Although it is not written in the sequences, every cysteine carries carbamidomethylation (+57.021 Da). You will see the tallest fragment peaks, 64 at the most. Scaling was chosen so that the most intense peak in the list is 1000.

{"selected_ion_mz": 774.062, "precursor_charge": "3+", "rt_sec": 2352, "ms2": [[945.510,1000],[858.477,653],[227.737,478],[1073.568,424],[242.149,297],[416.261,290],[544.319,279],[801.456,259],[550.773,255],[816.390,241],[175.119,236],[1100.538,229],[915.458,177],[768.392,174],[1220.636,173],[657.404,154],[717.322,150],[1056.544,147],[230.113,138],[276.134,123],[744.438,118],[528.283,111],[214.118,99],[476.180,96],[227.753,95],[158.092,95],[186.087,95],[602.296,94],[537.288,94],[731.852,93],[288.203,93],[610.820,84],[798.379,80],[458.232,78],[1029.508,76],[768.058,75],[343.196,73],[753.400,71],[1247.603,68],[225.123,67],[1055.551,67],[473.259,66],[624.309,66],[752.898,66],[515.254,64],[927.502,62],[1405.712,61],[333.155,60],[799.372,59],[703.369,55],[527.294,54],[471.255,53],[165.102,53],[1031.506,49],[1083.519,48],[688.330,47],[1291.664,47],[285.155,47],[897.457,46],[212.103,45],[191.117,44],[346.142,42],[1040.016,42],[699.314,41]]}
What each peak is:
mz,ion
158.09,y1-NH3
175.12,y1
186.09,internal NA
212.10,internal QT-H2O
214.12,internal VN
225.12,b2-NH3
230.11,internal QT
242.15,b2
276.13,internal FQ
285.16,internal VNA
288.20,y2
333.16,internal NAF
343.20,b3
346.14,internal MDV
416.26,y4
471.26,b4
473.26,y10^2
476.18,internal TQMD
527.29,y5-NH3
528.28,y11-H2O^2
537.29,y11^2
544.32,y5
602.30,b5
610.82,y12^2
657.40,y6
699.31,b6-H2O
717.32,b6
744.44,y7
752.90,y15^2
753.40,y15^2+i
768.06,p-H2O^3
768.39,p-NH3^3
798.38,b7-H2O
801.46,y8
816.39,b7
858.48,y9
915.46,b8
927.50,y10-H2O
945.51,y10
1029.51,b9
1031.51,y20-NH3^2
1040.02,y20^2
1055.55,y11-H2O
1056.54,y11-NH3
1073.57,y11
1083.52,b10-NH3
1100.54,b10
1220.64,y12
1247.60,b11
1291.66,y13
1405.71,y14
Leading candidate: IQTQMDVVNAFQSGGSIQGALR
Posterior probability: 99%
Alternatives: -
Chemical formula: C98H162N30O33S | Monoisotopic mass: 2319.1641 Da | Matched intensity: 84% | Cleavages seen: 19 of 21 | Residues the ladder does not order: I1-Q2, G19-A20

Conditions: Cleavage enzyme: trypsin. The fragmentation method was HCD.